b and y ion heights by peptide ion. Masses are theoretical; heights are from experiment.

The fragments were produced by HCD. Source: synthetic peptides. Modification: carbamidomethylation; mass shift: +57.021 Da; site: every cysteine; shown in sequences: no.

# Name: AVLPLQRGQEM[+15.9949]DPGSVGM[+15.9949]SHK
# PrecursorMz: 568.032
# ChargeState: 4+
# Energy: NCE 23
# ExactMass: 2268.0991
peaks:
147.113/1% "y1"
171.113/21% "b2"
284.197/10% "b3"
288.134/1% "y5^2+"
337.668/1% "y6^2+"
371.204/1% "y3"
381.184/1% "y7^2+"
381.250/1% "b4"
458.221/11% "y9^2+"
515.735/1% "y10^2+"
518.239/1% "y4"
549.912/1% "y15^3+"
575.261/3% "y5"
589.252/1% "y11^2+"
592.598/1% "y16^3+"
630.293/2% "y17^3+"
653.774/1% "y12^2+"
662.644/100% "y18^3+"
674.329/1% "y6"
677.843/1% "b12^2+"
700.338/32% "y19^3+"
733.361/1% "y20^3+"
746.314/1% "y14^2+"
761.361/1% "y7"
818.383/1% "y8"
824.364/1% "y15^2+"
888.394/1% "y16^2+"
915.435/3% "y9"
944.936/1% "y17^2+"
993.462/1% "y18^2+"
END

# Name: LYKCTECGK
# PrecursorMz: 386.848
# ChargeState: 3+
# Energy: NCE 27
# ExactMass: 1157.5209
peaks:
147.113/25% "y1"
204.134/7% "y2"
364.165/33% "y3"
441.694/75% "y7^2+"
493.208/11% "y4"
523.226/92% "y8^2+"
594.255/24% "y5"
754.286/100% "y6"
END

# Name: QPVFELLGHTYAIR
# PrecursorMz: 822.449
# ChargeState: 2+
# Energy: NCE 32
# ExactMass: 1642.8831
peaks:
175.119/37% "y1"
288.203/9% "y2"
325.187/15% "b3"
522.303/23% "y4"
623.351/20% "y5"
760.410/29% "y6"
817.432/100% "y7"
930.516/65% "y8"
1043.600/48% "y9"
1172.642/39% "y10"
1319.711/34% "y11"
1418.779/30% "y12"
END

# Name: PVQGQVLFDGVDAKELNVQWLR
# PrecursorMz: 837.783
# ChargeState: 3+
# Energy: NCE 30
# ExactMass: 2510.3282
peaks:
175.119/33% "y1"
197.128/100% "b2"
288.203/16% "y2"
325.187/94% "b3"
382.208/14% "b4"
474.282/24% "y3"
510.267/34% "b5"
593.341/18% "y9^2+"
602.341/21% "y4"
609.336/38% "b6"
628.859/18% "y10^2+"
686.373/14% "y11^2+"
701.409/15% "y5"
722.420/26% "b7"
764.418/33% "y13^2+"
815.452/39% "y6"
821.931/17% "y14^2+"
895.465/35% "y15^2+"
928.536/38% "y7"
952.007/34% "y16^2+"
1001.541/38% "y17^2+"
1041.536/13% "b10"
1057.579/64% "y8"
1094.081/31% "y19^2+"
1158.111/14% "y20^2+"
1185.674/19% "y9"
1256.711/27% "y10"
1371.738/19% "y11"
1642.855/14% "y14"
END

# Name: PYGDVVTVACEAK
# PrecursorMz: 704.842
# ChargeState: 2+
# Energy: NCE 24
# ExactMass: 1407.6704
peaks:
147.113/25% "y1"
218.150/21% "y2"
261.123/66% "b2"
318.145/100% "b3"
433.172/44% "b4"
507.223/18% "y4"
532.240/65% "b5"
578.260/45% "y5"
631.309/39% "b6"
656.316/14% "y12^2+"
677.329/39% "y6"
778.376/88% "y7"
831.425/13% "b8"
877.445/88% "y8"
976.513/31% "y9"
1091.540/14% "y10"
1148.562/92% "y11"
1311.625/26% "y12"
END

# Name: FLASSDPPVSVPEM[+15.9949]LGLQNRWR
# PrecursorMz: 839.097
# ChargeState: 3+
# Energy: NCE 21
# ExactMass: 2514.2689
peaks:
261.160/31% "b2"
316.175/1% "y4^2+"
332.197/16% "b3"
419.229/7% "b4"
506.261/3% "b5"
595.317/1% "y9^2+"
621.288/26% "b6"
708.364/6% "y11^2+"
718.341/1% "b7"
757.898/1% "y12^2+"
801.414/5% "y13^2+"
850.949/1% "y14^2+"
899.475/10% "y15^2+"
914.462/1% "b9"
948.001/100% "y16^2+"
1005.515/16% "y17^2+"
1049.031/13% "y18^2+"
1092.547/18% "y19^2+"
1100.562/1% "b11"
1128.066/30% "y20^2+"
END

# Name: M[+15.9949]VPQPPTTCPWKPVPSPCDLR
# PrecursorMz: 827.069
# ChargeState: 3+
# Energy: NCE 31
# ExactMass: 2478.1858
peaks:
175.119/2% "y1"
247.111/9% "b2"
288.203/13% "y2"
422.703/2% "y7^2+"
472.222/1% "b4"
660.313/2% "y5"
844.398/14% "y7"
907.440/2% "y15^2+"
955.966/7% "y16^2+"
958.974/1% "b17^2+"
1004.493/100% "y17^2+"
1040.519/28% "y9"
1117.048/9% "y19^2+"
1168.614/1% "y10"
1451.746/5% "y12"
END

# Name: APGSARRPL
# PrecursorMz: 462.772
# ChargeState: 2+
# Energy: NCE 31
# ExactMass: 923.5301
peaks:
169.097/23% "b2"
229.155/36% "y2"
348.699/69% "b7^2+"
378.727/12% "y7^2+"
385.256/19% "y3"
397.225/28% "b8^2+"
427.254/100% "y8^2+"
540.289/11% "b6"
696.390/13% "b7"
756.448/34% "y7"
END

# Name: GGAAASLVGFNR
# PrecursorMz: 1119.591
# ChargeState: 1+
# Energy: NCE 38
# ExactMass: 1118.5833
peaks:
115.050/1% "b2"
175.119/100% "y1"
186.087/54% "b3"
257.124/79% "b4"
289.162/17% "y2"
328.162/56% "b5"
415.194/57% "b6"
436.230/14% "y3"
493.252/47% "y4"
528.278/20% "b7"
592.320/21% "y5"
627.346/6% "b8"
684.367/2% "b9"
705.404/16% "y6"
792.436/8% "y7"
831.436/3% "b10"
863.473/6% "y8"
934.510/4% "y9"
1005.548/3% "y10"
END

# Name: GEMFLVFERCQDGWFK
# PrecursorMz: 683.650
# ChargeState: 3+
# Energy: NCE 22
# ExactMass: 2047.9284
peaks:
147.113/1% "y1"
187.071/26% "b2"
294.181/2% "y2"
318.112/20% "b3"
465.180/10% "b4"
537.282/4% "y4"
548.753/8% "y8^2+"
578.264/15% "b5"
613.275/11% "y9^2+"
652.309/1% "y5"
677.333/10% "b6"
686.809/60% "y10^2+"
736.343/89% "y11^2+"
792.885/93% "y12^2+"
824.401/2% "b7"
866.419/100% "y13^2+"
931.939/90% "y14^2+"
940.398/2% "y7"
953.444/1% "b8"
END